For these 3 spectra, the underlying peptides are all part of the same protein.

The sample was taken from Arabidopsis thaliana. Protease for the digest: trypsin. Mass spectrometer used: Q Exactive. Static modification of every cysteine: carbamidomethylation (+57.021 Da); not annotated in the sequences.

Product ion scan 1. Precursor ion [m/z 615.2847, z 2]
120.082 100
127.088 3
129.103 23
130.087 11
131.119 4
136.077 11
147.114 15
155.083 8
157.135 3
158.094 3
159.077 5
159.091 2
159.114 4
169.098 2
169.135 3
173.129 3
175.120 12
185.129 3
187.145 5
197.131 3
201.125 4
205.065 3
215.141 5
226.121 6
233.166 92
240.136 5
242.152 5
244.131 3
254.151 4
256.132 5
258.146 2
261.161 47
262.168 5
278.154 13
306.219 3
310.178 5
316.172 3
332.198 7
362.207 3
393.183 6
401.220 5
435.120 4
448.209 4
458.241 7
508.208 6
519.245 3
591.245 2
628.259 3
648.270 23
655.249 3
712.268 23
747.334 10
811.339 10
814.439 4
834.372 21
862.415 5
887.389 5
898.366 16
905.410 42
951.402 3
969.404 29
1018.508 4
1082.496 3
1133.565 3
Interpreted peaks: 147.11: y(1) | 278.15: y(2) | 393.18: y(3) | 508.21: y(4) | 655.25: y(5) | 712.27: y(6) | 811.34: y(7) | 898.37: y(8) | 969.40: y(9) | 1082.50: y(10) | 261.16: b(2) | 332.20: b(3) | 129.10: y(1)-H2O | 130.09: y(1)-NH3 | 591.25: y(5)-CH4SO | 648.27: y(6)-CH4SO | 747.33: y(7)-CH4SO | 834.37: y(8)-CH4SO | 905.41: y(9)-CH4SO | 951.40: y(9)-H2O | 401.22: b(4)-H2O | 233.17: a(2) | 157.14: LA-CO internal | 159.08: AS internal | 185.13: LA internal | 205.07: GM[Oxidation] internal | 226.12: SVG-H2O internal | 240.14: ASV-H2O internal | 244.13: SVG internal | 258.15: ASV internal | 435.12: GM[Oxidation]DD internal | 120.08: imm. F
Plausible peptides: {"FLASVGM[Oxidation]DDMK": "almost certain, 99%"}

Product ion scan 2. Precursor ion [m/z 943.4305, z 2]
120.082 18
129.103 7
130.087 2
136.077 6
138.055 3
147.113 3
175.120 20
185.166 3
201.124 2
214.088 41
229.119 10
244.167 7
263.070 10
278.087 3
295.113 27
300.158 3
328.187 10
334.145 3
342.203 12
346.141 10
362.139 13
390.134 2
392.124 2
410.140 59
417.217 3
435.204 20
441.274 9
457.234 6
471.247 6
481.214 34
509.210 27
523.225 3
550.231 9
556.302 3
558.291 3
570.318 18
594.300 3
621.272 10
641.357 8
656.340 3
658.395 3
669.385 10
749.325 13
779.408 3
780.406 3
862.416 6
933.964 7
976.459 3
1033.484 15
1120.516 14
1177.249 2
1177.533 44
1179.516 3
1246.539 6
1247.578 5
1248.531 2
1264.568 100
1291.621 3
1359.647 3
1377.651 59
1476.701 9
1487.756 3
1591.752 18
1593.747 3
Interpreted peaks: 175.12: y(1) | 435.20: y(3) | 550.23: y(4) | 621.27: y(5) | 749.33: y(6) | 862.42: y(7) | 976.46: y(8) | 1033.48: y(9) | 1120.52: y(10) | 1177.53: y(11) | 1264.57: y(12) | 1377.65: y(13) | 1591.75: y(15) | 295.11: b(2) | 410.14: b(3) | 509.21: b(4) | 1359.65: y(13)-H2O | 346.14: b(3)-CH4SO | 392.12: b(3)-H2O | 1247.58: b(12)-H2O | 481.21: a(4) | 201.12: IS internal | 263.07: M[Oxidation]D internal | 328.19: DVI internal | 362.14: M[Oxidation]DV internal | 120.08: imm. F
Plausible peptides: {"FM[Oxidation]DVISGSGNIQADMER": "almost certain, 99%"}

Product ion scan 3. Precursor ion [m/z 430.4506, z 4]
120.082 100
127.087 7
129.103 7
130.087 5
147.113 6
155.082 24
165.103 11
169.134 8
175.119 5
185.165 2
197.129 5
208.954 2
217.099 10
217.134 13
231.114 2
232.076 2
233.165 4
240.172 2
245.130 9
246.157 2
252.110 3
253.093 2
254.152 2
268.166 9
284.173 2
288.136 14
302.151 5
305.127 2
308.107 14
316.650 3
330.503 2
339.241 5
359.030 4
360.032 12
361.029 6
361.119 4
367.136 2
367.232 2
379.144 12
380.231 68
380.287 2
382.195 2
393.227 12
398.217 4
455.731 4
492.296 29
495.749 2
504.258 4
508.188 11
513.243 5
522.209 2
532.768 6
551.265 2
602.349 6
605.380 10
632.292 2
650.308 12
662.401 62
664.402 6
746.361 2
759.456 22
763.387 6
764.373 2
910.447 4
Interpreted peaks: 147.11: y(1) | 284.17: y(2) | 398.22: y(3) | 513.24: y(4) | 650.31: y(5) | 763.39: y(6) | 382.20: y(6)++ | 910.45: y(7) | 455.73: y(7)++ | 504.26: y(8)++ | 532.77: y(9)++ | 308.11: b(2) | 379.14: b(3) | 508.19: b(4) | 129.10: y(1)-H2O | 130.09: y(1)-NH3 | 632.29: y(5)-H2O | 316.65: y(5)-H2O++ | 746.36: y(6)-NH3 | 495.75: y(8)-NH3++ | 302.15: FGP internal | 361.12: CAE internal | 367.14: HDN internal | 120.08: imm. F
Plausible peptides: {"FCAEFGPFLHDNHK": "almost certain, 99%"}

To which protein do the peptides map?
Glycolipid transfer protein 1 (GLTP1, O22797).

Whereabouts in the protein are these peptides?
FMDVISGSGNIQADMER (159-175), FCAEFGPFLHDNHK (176-189), FLASVGMDDMK (190-200).

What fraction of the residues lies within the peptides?
42/202 residues (21%).